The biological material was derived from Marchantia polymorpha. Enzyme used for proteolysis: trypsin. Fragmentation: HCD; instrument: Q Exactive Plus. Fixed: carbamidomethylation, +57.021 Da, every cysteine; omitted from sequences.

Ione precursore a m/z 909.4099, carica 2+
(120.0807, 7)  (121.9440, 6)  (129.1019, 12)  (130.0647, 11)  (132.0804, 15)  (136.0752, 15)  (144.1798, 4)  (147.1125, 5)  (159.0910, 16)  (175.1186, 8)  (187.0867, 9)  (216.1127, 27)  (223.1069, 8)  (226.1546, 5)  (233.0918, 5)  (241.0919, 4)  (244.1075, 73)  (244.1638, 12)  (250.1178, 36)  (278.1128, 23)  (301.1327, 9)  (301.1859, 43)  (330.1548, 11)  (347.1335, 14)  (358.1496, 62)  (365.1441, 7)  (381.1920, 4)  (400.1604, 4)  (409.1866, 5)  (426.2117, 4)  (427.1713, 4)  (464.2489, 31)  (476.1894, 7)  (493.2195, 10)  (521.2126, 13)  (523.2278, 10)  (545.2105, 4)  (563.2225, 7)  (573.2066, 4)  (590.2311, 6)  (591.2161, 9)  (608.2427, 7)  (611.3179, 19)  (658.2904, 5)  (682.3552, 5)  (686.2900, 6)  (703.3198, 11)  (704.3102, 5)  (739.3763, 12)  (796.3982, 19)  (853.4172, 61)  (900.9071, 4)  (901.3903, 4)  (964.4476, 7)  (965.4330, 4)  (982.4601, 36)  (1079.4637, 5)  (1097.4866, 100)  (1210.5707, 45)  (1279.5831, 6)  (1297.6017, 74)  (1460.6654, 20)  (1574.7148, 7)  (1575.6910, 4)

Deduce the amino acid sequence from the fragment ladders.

At charge 2+, a precursor m/z of 909.4099 gives a neutral mass of 1816.805 Da.

From the C-terminus, the y series, with water plus one proton (19.018) as its origin:
y1 147.1125: +128.0947 = K
y2 244.1638: +97.0513 = P
y3 301.1859: +57.0221 = G
y4 464.2489: +163.0630 = Y
y5 611.3179: +147.0690 = F
y6 682.3552: +71.0373 = A
y7 739.3763: +57.0211 = G
y8 796.3982: +57.0219 = G
y9 853.4172: +57.0190 = G
y10 982.4601: +129.0429 = E
y11 1097.4866: +115.0265 = D
y12 1210.5707: +113.0841 = L/I
y13 1297.6017: +87.0310 = S
y14 1460.6654: +163.0637 = Y
y15 1574.7148: +114.0494 = N
Last y ion to whole peptide (MH+): 243.10 = a gap (could be D + Q, or E + N, or G + W, in either order)

b series, N-terminal end first, starting from the mass of a proton (1.007):
b2 244.1075: +243.1002 = a gap (could be D + Q, or E + N, or G + W, in either order)
b3 358.1496: +114.0421 = N
b4 521.2126: +163.0630 = Y
b5 608.2427: +87.0301 = S

That gives <gap 243.1002>NYSLDEGGGAFYGPK; these steps do not settle the rest. L = Leu or Ile.

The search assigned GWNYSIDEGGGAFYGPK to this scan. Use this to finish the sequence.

GW weighs 243.101, for the gap of 243.1002.
The whole peptide comes to 1816.806 Da, against 1816.805 measured.

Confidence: very strong
Ions assigned: 1097.4866 y11, 1297.6017 y13, 244.1075 b2, 358.1496 b3, 853.4172 y9, 1210.5707 y12, 301.1859 y3, 982.4601 y10, 250.1178 NY-CO internal, 464.2489 y4, 216.1127 a2, 278.1128 NY internal, 1460.6654 y14, 611.3179 y5, 796.3982 y8, 159.0910 Imm-W, 136.0752 Imm-Y, 347.1335 NYS-H2O internal, 521.2126 b4, 244.1638 y2, 129.1019 y1-H2O, 739.3763 y7, 703.3198 b6-H2O, 330.1548 a3, 493.2195 a4, 591.2161 b5-NH3, 964.4476 y10-H2O, 365.1441 NYS internal, 1574.7148 y15, 120.0807 Imm-F, 608.2427 b5, 590.2311 b5-H2O, 1279.5831 y13-H2O, 226.1546 y2-H2O, 682.3552 y6, 147.1125 y1, 965.4330 y10-NH3